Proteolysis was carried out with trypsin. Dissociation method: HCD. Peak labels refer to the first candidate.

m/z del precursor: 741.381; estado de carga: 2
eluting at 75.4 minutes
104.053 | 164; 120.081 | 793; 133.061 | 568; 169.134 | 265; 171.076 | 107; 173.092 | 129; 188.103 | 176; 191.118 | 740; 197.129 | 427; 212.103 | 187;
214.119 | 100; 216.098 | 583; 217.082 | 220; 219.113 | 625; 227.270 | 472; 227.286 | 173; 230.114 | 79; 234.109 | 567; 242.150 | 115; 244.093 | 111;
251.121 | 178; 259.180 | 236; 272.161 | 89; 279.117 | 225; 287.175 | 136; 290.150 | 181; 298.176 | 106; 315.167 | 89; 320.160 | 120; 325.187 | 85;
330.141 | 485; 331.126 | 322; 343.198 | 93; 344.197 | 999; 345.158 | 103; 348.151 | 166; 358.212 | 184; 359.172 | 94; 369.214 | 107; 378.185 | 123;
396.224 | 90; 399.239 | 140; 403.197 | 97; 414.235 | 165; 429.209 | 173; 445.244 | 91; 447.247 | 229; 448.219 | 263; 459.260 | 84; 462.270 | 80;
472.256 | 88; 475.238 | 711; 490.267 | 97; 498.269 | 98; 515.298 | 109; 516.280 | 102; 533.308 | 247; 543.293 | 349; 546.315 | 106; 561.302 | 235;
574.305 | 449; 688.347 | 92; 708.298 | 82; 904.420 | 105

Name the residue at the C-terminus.
N, that is, asparagine.

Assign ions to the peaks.
133.061 [y(1)], 234.109 [y(2)], 348.151 [y(3)], 219.113 [b(2)], 290.150 [b(3)], 448.219 [b(5)], 561.302 [b(6)], 216.098 [y(2)-H2O], 217.082 [y(2)-NH3], 330.141 [y(3)-H2O], 331.126 [y(3)-NH3], 429.209 [y(4)-H2O], 708.298 [y(6)-NH3], 904.420 [y(8)-NH3], 543.293 [b(6)-H2O], 191.118 [a(2)], 533.308 [a(6)], 169.134 [internal PV-CO], 173.092 [internal AT], 197.129 [internal PV], 212.103 [internal ATG-H2O], 214.119 [internal VN], 230.114 [internal ATG], 251.121 [internal FM-CO], 272.161 [internal TGL], 279.117 [internal FM], 315.167 [internal VNT], 320.160 [internal FAT], 343.198 [internal ATGL], 344.197 [internal PVF], 345.158 [internal MVN], 369.214 [internal TGLP], 378.185 [internal VFM], 475.238 [internal PVFM], 574.305 [internal PVFMV], 688.347 [internal PVFMVN], 104.053 [imm. M], 120.081 [imm. F]

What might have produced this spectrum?
AFATGLPVFMVNTN (99%)

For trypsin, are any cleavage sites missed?
It has none.

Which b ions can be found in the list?
b2, b3, b5 and b6.

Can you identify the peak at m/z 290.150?
The signal at m/z 290.150 is annotated b(3): the first 3 residues (AFA), charge 1+.

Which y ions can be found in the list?
y1, y2 and y3.